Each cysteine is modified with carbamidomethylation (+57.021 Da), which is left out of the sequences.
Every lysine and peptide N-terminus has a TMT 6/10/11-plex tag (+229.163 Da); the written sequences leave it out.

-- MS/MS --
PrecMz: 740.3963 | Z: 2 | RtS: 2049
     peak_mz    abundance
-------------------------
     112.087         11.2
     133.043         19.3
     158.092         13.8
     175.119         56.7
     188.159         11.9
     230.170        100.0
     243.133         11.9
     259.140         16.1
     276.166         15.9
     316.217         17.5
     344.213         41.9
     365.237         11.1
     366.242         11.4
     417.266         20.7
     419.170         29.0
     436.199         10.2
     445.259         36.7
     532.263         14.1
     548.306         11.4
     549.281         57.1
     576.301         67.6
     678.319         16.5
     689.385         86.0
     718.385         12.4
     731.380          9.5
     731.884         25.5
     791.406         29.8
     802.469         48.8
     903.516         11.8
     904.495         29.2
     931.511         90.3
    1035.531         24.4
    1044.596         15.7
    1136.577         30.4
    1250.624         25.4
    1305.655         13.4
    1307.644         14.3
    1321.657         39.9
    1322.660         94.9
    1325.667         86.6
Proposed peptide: NTMILEICTR (prob. 99%)
Molecular formula: C59[13C]4H111N16[15N]O19S2
Monoisotopic mass: 1478.7788 Da
Precursor error: -0.5 ppm
Explained intensity: 73%
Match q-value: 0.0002
Taxon: Homo sapiens
Order not fixed by the main ion series: none
Peak assignments: 112.087: immonium R-NH3 | 133.043: immonium C(cam) | 158.092: y(1)-NH3 | 175.119: y(1) | 230.170: cleaved tag | 243.133: internal-LE | 259.140: y(2)-NH3 | 276.166: y(2) | 316.217: a(1) | 344.213: b(1) | 417.266: a(2) | 419.170: y(3)-NH3 | 436.199: y(3) | 445.259: b(2) | 548.306: a(3) | 549.281: y(4) | 576.301: b(3) | 678.319: y(5) | 689.385: b(4) | 731.884: precursor-NH3(2+) | 791.406: y(6) | 802.469: b(5) | 903.516: a(6) | 904.495: y(7) | 931.511: b(6) | 1035.531: y(8) | 1044.596: b(7) | 1136.577: y(9)

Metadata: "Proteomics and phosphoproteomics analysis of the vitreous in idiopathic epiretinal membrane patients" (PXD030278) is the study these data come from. The sample was prepared from Homo sapiens. The sample: material: vitreous humor. Enzyme: trypsin. Data were collected with HCD fragmentation on Orbitrap Exploris 480.